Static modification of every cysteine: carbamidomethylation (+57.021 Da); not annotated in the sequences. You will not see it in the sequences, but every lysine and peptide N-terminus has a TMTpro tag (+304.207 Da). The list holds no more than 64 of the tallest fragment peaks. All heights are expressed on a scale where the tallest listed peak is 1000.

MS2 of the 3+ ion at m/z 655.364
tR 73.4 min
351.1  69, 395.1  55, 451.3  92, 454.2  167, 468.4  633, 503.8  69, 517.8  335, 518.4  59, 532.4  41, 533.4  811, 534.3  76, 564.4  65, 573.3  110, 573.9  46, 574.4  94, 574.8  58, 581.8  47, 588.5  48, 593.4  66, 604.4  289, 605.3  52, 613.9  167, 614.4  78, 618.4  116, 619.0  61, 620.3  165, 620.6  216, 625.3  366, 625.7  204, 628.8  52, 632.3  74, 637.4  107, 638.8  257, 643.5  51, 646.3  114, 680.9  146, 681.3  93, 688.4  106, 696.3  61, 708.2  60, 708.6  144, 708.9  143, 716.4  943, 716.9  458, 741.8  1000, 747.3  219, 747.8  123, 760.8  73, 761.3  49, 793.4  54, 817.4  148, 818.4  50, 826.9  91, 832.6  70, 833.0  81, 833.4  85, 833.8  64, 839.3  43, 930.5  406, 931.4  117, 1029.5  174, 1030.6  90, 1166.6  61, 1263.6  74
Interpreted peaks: 716.4 (y13^2), 533.4 (b2), 468.4 (b6^2), 930.5 (y8), 517.8 (b7^2), 604.4 (b3), 638.8 (b9^2), 1029.5 (y9), 454.2 (y12^3), 817.4 (y7), 680.9 (y12^2), 931.4 (y8+i), 573.3 (y5), 688.4 (y6), 1030.6 (y9+i), 534.3 (b2+i), 1263.6 (y11), 632.3 (y11^2), 1166.6 (y10), 696.3 (b10^2), 605.3 (b3+i), 818.4 (y7+i)
Sequence: IDAPPHVLEDEVGLR
Certainty: 99%
Modified residues: only the fixed ones | Calculated monoisotopic mass: 1963.0699 Da | Explained intensity: 49% | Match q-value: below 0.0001 | Neutral mass: 1963.070 Da | Residues the ladder does not order: I1-D2, E11-R15

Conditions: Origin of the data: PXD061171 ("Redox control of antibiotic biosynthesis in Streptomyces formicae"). The sample was sourced from Streptomyces formicae. The sample: material: whole-cell biomass; medium: SFM agar; time: 5 days growth. The peptides result from digestion with trypsin. Spectra were acquired by CID fragmentation; the instrument was Orbitrap Eclipse. Fragment masses are of low resolution, good to about 0.5 m/z.